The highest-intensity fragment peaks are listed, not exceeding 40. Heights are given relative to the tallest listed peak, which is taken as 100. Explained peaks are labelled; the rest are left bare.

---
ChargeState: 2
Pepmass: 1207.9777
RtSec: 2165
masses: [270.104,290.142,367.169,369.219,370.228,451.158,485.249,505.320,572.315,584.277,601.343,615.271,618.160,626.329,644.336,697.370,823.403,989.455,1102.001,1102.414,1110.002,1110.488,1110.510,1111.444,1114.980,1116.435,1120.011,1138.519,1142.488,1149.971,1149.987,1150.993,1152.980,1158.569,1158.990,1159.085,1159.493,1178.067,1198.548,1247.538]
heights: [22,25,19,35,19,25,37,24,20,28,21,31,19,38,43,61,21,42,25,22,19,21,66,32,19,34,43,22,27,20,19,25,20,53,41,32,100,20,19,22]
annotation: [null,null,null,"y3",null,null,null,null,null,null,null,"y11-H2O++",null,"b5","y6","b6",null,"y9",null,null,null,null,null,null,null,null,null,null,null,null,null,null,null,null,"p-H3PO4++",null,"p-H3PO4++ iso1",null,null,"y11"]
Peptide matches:
- LHDFLAHS[Phospho]S[Phospho]EESEETSSPPR (90%)
Elemental formula: C95H145N27O43P2
Monoisotopic mass: 2413.9465 Da
Error: -2.3 ppm
Matched intensity: 34%
Cleavages seen: 6 of 19
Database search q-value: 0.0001
Neutral mass: 2413.941 Da

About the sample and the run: Taxon: Homo sapiens. The protease used was trypsin. The instrument was autoflex.